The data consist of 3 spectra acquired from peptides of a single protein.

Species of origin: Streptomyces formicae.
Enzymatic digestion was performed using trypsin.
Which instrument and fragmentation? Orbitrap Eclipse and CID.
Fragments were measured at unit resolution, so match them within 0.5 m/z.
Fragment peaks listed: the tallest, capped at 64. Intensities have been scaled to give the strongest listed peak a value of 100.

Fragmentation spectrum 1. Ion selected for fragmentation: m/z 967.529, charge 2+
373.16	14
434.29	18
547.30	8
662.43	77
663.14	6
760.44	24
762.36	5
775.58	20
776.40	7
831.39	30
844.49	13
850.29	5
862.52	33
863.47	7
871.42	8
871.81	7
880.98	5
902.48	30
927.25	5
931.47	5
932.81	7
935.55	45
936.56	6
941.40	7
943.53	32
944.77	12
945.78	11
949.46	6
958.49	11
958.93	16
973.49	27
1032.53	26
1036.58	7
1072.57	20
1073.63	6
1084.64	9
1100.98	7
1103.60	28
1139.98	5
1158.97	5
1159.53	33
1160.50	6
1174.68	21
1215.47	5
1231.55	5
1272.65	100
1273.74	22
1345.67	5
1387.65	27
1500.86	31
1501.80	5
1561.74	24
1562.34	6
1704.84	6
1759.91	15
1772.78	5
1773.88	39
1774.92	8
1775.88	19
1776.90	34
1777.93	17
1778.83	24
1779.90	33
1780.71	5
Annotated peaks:
373.16 → y3
434.29 → b1
547.30 → b2
662.43 → b3
760.44 → y7
775.58 → b4
776.40 → b4 isotope
831.39 → y8
844.49 → b5-H2O
862.52 → b5
863.47 → b5 isotope
902.48 → y9
943.53 → b6-H2O
958.49 → parent-H2O++
973.49 → y10
1032.53 → b7
1072.57 → y11
1073.63 → y11 isotope
1103.60 → b8
1159.53 → y12
1160.50 → y12 isotope
1174.68 → b9
1231.55 → b10
1272.65 → y13
1273.74 → y13 isotope
1345.67 → b11
1387.65 → y14
1500.86 → y15
1501.80 → y15 isotope
1561.74 → b13
1759.91 → b15
Peptide call: [TMTpro]-ELDLSVAAAGNTDVVR (99%)

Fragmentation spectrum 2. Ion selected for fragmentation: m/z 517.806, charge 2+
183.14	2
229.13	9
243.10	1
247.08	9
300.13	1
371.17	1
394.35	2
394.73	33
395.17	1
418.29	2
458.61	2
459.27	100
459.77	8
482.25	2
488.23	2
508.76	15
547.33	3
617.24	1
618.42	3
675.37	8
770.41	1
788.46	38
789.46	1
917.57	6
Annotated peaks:
229.13 → y2-H2O
247.08 → y2
418.29 → b1
488.23 → y5
508.76 → parent-H2O++
547.33 → b2
618.42 → b3
675.37 → b4
770.41 → b5-H2O
788.46 → b5
789.46 → b5 isotope
917.57 → b6
Peptide call: [TMTpro]-IEAGLEV (99%)

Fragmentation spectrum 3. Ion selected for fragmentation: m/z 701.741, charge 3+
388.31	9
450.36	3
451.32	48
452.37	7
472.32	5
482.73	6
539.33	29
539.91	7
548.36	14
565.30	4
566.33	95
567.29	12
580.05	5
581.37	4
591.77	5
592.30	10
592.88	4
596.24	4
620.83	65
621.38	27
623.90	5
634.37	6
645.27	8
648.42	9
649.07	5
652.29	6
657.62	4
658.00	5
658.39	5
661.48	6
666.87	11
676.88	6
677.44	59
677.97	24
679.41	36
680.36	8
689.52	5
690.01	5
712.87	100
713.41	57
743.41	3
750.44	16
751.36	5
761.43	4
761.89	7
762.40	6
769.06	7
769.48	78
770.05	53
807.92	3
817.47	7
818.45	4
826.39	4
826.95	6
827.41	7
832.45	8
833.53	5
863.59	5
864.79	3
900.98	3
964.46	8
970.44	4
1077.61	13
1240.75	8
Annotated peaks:
451.32 → y1
452.37 → y1 isotope
482.73 → b6++
539.33 → b7++
548.36 → y2-H2O
566.33 → y2
567.29 → y2 isotope
620.83 → b8++
661.48 → y3-H2O
677.44 → b9++
679.41 → y3
680.36 → y3 isotope
712.87 → b10++
750.44 → y4
751.36 → y4 isotope
769.48 → b11++
817.47 → b5
818.45 → b5 isotope
826.95 → b12++
863.59 → y5
864.79 → y5 isotope
964.46 → b6
1077.61 → b7
1240.75 → b8
Peptide call: [TMTpro]-NNNGLFLYLALDK[TMTpro] (99%)

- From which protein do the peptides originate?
  Uncharacterized protein (KY5_3264, A0A291Q9I1).

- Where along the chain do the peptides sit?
  ELDLSVAAAGNTDVVR (40-55), NNNGLFLYLALDK (91-103), IEAGLEV (118-124).

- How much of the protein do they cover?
  The covered part amounts to 36 of 124 residues (29%).